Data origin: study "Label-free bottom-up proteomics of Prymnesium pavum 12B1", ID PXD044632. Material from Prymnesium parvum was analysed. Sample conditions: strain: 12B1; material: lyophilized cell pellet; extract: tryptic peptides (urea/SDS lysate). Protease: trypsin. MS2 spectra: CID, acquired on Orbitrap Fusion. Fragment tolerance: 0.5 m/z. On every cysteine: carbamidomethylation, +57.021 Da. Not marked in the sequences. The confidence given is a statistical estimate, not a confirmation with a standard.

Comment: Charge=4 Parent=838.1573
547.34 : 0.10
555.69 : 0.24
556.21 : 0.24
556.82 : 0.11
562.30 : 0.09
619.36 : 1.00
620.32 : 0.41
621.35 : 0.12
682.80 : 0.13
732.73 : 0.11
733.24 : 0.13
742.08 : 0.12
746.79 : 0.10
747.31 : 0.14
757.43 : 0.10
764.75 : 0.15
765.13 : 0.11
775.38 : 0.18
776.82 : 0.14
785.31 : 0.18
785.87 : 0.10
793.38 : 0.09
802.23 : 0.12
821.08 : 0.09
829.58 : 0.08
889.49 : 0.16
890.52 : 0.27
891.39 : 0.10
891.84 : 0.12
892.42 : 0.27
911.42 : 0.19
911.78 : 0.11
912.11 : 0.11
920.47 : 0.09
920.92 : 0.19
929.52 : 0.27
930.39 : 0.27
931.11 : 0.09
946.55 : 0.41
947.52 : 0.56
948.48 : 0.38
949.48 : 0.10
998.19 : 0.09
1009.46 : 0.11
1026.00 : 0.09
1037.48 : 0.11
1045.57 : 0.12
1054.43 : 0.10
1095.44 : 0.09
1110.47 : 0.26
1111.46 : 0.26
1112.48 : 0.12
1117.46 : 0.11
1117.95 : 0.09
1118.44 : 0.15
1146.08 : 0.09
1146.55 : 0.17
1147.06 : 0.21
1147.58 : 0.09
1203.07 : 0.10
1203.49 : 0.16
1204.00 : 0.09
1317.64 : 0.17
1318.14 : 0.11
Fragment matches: 562.30 y(6), 619.36 y(7) or b(6), 757.43 y(9)-18, 775.38 y(9), 889.49 y(10), 929.52 y(21)^2 or y(11)-17, 946.55 y(11), 1009.46 b(9), 1110.47 b(10), 1117.46 b(22)^2, 1146.08 b(23)^2, 1203.07 b(24)^2
Ranking:
#1 TPGHPEFGWTPGVESTTGPLGQGIGNGVGMAAAAK - 90%
Modifications: none
Elemental formula: C147H225N41O47S
Theoretical neutral mass: 3348.6197 Da
Mass error: -5.9 ppm
Protein: Transketolase (AB1Y20_001619, A0AB34K965)
Observed mass: 3348.600 Da
Stretches of unproven order: T1-W9, P11-Q22, G27-G29, M30-K35